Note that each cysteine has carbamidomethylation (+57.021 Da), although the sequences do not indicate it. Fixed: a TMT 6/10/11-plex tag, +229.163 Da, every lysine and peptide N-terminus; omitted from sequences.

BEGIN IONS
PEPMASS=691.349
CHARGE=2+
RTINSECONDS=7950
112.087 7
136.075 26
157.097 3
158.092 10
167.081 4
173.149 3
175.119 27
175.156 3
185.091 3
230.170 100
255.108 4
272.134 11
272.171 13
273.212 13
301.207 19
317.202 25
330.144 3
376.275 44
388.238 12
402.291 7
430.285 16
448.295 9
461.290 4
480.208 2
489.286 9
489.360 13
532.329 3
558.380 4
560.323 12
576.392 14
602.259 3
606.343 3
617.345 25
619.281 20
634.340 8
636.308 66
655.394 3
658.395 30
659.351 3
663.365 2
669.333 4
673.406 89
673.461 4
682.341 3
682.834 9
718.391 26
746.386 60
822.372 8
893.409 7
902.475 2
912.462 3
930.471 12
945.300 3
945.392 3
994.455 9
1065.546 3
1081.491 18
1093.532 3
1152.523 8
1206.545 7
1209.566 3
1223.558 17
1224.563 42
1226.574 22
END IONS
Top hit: ASTAGEPSYNR
Conf.: high
Mods: only the fixed ones
Formula: C55[13C]4H93N16[15N]O21
Explained intensity: 56%
Backbone bonds with an ion: 9 of 10
Order taken from the database: P7-S8
Annotated peaks: 112.087 is imm R-NH3, 136.075 is imm Y, 157.097 is internal-PS-CO, 158.092 is y1-NH3, 167.081 is internal-PS-H2O, 175.119 is y1, 185.091 is internal-PS, 230.170 is intact tag, 272.134 is y2-NH3, 273.212 is a1, 301.207 is b1, 388.238 is b2, 461.290 is a3, 489.286 is b3, 532.329 is a4, 560.323 is b4, 617.345 is b5, 619.281 is y5-NH3, 636.308 is y5, 682.341 is prec-H2O(2+), 682.834 is prec-NH3(2+), 718.391 is a6, 746.386 is b6, 822.372 is y7, 893.409 is y8, 902.475 is a8, 912.462 is b8-H2O, 930.471 is b8, 994.455 is y9, 1065.546 is a9, 1081.491 is y10, 1093.532 is b9

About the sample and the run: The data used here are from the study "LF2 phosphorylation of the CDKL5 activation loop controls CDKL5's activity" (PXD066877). In terms of species, the sample is from Chlamydomonas reinhardtii. Conditions of this sample: method: TMT 6-plex, Q Exactive Plus. Protease used: trypsin. Ion dissociation was performed by HCD.